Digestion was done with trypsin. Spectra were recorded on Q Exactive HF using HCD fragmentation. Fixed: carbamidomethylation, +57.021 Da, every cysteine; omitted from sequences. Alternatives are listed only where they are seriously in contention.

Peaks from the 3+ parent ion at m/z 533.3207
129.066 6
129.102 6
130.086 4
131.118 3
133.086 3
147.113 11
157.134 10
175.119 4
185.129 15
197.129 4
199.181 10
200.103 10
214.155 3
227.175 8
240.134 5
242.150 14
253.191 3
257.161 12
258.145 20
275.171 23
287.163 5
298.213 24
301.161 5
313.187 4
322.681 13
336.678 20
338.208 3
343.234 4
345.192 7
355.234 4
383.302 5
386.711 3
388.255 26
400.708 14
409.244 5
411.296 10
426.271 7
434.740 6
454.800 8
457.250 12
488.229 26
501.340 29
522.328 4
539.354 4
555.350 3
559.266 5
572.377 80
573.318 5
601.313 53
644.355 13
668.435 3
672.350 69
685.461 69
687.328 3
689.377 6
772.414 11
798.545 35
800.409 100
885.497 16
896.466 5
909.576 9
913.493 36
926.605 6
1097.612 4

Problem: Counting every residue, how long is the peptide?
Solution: The peptide has 14 residues.

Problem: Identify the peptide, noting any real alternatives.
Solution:
#1 MRAELAQLLALLQK, 0.99

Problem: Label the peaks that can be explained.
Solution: 129.102 -> y1-H2O; 130.086 -> y1-NH3; 147.113 -> y1; 157.134 -> int LA-CO; 185.129 -> int LA; 199.181 -> int LL-CO; 200.103 -> int AQ; 214.155 -> int QL-CO; 227.175 -> int LL; 242.150 -> int QL; 257.161 -> y2-H2O; 258.145 -> y2-NH3; 275.171 -> y2; 298.213 -> int LLA; 301.161 -> b5++; 313.187 -> int LAQ; 336.678 -> b6++; 343.234 -> y6++; 355.234 -> int QLL; 388.255 -> y3; 400.708 -> b7++; 411.296 -> int LLAL; 426.271 -> int LAQL; 457.250 -> b8++; 488.229 -> b4; 501.340 -> y4; 555.350 -> y5-NH3; 572.377 -> y5; 573.318 -> a5; 601.313 -> b5; 644.355 -> a6; 668.435 -> y6-NH3; 672.350 -> b6; 685.461 -> y6; 772.414 -> a7; 798.545 -> y7; 800.409 -> b7; 885.497 -> a8; 896.466 -> b8-NH3; 909.576 -> y8-NH3; 913.493 -> b8; 926.605 -> y8; 1097.612 -> b10

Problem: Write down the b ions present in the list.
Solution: b4, b5, b6, b7, b8 and b10.